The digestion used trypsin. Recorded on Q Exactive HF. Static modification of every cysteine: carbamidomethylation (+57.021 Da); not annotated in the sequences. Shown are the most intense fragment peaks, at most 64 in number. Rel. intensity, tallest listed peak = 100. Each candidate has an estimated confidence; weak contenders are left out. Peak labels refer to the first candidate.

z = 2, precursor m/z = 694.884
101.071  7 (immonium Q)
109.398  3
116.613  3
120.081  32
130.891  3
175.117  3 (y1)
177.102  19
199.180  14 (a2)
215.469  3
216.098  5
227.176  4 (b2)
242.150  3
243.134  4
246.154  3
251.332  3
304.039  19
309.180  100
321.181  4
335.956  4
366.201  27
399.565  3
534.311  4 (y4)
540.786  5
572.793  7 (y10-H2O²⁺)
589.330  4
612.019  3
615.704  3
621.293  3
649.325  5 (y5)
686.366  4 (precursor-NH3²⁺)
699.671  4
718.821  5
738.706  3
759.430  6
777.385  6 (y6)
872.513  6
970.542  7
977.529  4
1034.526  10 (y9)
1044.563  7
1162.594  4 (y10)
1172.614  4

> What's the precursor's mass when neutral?
M = (m/z − 1.00728) × 2 = 1387.753 Da.

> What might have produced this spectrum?
LIQGSLQDVM(ox)IR (99%)

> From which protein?
Uncharacterized protein (TGME49_231410, A0A125YYF7), residues 378 to 389.

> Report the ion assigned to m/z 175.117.
The ion at m/z 175.117 is y1, corresponding to the last residue (R), charge 1+.

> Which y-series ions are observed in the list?
y1, y4, y5, y6, y9 and y10.